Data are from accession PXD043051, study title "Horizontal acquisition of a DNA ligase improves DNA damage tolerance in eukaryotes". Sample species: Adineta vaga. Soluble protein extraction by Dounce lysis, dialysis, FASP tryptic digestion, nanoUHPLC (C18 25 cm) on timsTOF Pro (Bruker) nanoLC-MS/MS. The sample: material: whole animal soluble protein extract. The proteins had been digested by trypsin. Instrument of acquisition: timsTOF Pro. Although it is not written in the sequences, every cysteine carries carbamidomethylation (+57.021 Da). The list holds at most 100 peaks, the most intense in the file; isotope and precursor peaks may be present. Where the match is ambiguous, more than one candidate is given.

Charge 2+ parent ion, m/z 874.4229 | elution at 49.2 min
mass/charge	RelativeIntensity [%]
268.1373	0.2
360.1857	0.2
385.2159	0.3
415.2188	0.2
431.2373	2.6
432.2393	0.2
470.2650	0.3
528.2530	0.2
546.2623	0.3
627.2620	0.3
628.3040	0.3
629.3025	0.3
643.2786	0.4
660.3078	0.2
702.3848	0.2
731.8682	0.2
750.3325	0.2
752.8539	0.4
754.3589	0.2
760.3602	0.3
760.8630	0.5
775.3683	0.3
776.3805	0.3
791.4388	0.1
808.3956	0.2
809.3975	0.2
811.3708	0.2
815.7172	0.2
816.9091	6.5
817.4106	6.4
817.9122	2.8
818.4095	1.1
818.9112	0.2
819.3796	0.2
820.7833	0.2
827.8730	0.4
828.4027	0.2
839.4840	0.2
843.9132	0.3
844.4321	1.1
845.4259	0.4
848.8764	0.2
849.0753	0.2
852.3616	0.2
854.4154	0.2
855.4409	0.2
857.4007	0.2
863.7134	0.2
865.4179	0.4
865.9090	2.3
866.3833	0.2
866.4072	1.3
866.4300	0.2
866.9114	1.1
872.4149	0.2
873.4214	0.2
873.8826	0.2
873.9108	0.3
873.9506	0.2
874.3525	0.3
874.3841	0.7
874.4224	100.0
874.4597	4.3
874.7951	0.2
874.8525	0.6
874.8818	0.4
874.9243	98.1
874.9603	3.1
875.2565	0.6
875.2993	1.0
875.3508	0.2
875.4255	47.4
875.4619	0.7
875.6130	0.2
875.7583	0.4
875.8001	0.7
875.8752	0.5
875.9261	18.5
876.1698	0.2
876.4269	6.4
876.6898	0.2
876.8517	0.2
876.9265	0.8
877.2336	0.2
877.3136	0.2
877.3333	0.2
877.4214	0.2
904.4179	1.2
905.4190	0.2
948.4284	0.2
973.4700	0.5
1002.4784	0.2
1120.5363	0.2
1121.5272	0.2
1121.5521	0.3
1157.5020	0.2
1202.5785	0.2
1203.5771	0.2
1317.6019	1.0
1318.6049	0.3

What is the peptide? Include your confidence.
DIRNEFEALNDQQR
P(correct): 99%

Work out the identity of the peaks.
385.2159 (b3), 431.2373 (y3), 432.2393 (y3+i), 528.2530 (y4-18), 546.2623 (y4), 628.3040 (b5), 629.3025 (b5+i), 643.2786 (y5-17), 660.3078 (y5), 760.3602 (y12^2), 760.8630 (y12^2+i), 775.3683 (b6), 808.3956 (y13-17^2), 816.9091 (y13^2), 817.4106 (y13^2+i), 817.9122 (y13^2+2i), 818.4095 (y13^2+3i), 844.4321 (y7), 865.4179 (precursor-18^2), 865.9090 (precursor-17^2), 866.4072 (precursor-17^2+i), 866.9114 (precursor-17^2+2i), 874.4224 (precursor^2), 904.4179 (b7), 905.4190 (b7+i), 973.4700 (y8), 1120.5363 (y9), 1202.5785 (b10), 1203.5771 (b10+i), 1317.6019 (b11), 1318.6049 (b11+i)